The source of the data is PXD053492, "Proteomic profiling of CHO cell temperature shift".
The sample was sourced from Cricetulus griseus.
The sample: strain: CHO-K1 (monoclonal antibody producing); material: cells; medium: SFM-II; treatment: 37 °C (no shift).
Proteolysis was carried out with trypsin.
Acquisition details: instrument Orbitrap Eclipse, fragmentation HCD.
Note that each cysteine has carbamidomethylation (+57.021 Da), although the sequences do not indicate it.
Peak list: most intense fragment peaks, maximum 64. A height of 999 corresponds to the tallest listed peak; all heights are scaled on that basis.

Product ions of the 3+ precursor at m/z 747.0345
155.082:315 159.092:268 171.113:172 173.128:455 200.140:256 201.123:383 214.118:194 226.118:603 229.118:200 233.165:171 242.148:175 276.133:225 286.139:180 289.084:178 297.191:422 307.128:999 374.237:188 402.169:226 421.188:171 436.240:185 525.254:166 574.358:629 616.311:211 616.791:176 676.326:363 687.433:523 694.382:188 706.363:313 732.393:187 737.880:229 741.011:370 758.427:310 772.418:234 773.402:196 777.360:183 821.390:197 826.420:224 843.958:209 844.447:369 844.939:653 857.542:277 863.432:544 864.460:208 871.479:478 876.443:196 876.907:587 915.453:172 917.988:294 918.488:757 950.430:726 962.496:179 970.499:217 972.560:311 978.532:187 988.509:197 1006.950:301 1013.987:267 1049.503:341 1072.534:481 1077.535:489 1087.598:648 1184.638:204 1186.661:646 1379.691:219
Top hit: HVQNQVDEVIDVMQENITK
P(correct): 90%
Precursor mass error: -6.0 ppm | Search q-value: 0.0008 | Residues the ladder does not order: H1-V6, Q14-K19
Peak identities:
155.082 315 none
159.092 268 none
171.113 172 none
173.128 455 none
200.140 256 none
201.123 383 none
214.118 194 none
226.118 603 none
229.118 200 none
233.165 171 none
242.148 175 none
276.133 225 none
286.139 180 none
289.084 178 none
297.191 422 none
307.128 999 none
374.237 188 none
402.169 226 none
421.188 171 none
436.240 185 none
525.254 166 b9²⁺
574.358 629 none
616.311 211 none
616.791 176 none
676.326 363 none
687.433 523 none
694.382 188 none
706.363 313 b6
732.393 187 y6
737.880 229 none
741.011 370 none
758.427 310 none
772.418 234 none
773.402 196 none
777.360 183 none
821.390 197 b7
826.420 224 none
843.958 209 none
844.447 369 none
844.939 653 none
857.542 277 none
863.432 544 y7
864.460 208 none
871.479 478 none
876.443 196 none
876.907 587 none
915.453 172 none
917.988 294 none
918.488 757 none
950.430 726 b8
962.496 179 y8
970.499 217 none
972.560 311 none
978.532 187 none
988.509 197 none
1006.950 301 none
1013.987 267 none
1049.503 341 b9
1072.534 481 none
1077.535 489 y9
1087.598 648 none
1184.638 204 none
1186.661 646 none
1379.691 219 none